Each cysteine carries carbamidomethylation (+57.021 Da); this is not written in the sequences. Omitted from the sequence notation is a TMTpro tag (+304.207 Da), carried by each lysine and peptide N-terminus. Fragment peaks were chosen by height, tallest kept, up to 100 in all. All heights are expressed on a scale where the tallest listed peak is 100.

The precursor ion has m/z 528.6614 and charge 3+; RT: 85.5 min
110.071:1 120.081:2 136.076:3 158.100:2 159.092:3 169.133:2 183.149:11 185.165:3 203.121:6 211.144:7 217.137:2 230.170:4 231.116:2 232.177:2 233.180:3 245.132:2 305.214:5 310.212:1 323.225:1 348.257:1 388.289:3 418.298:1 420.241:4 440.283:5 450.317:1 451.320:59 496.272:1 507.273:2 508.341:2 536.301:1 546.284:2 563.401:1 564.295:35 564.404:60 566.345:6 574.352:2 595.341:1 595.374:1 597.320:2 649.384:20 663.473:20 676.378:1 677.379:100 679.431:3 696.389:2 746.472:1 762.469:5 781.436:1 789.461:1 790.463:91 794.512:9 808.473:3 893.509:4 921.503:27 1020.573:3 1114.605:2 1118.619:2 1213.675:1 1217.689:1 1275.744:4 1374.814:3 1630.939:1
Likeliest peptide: DSGILMVLK (confidence 0.99)
Modifications: only the fixed ones
Chemical formula: C59[13C]14H128N12[15N]4O19S
Monoisotopic mass: 1582.9613 Da
Intensity explained: 82%
Bonds covered: 8 of 8
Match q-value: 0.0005
Source protein: C-x(9)-C motif containing 1 (Cmc1, D3ZTN2)
Protein positions: 151-159
Protein's organism: Rattus norvegicus
Observed mass: 1582.962 Da
Residues the ladder does not order: none
Peak identities: 203.121: internal MV-CO | 217.137: internal LM-CO | 231.116: internal MV | 245.132: internal LM | 305.214: intact tag | 420.241: b1 | 451.320: y1 | 507.273: b2 | 536.301: a3 | 546.284: b3-H2O | 564.295: b3 | 564.404: y2 | 574.352: y8-NH3²⁺ | 649.384: a4 | 663.473: y3 | 677.379: b4 | 762.469: a5 | 790.463: b5 | 794.512: y4 | 893.509: a6 | 921.503: b6 | 1020.573: b7

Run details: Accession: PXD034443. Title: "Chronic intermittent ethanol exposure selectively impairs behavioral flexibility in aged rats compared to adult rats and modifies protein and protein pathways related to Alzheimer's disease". The sample comes from Rattus norvegicus. The sample: material: hippocampus; time: aged (70 weeks old at start); tmt mix: ethanol gavage and water gavage rats; fraction: 13. Protease: trypsin. MS/MS acquired on Q Exactive HF.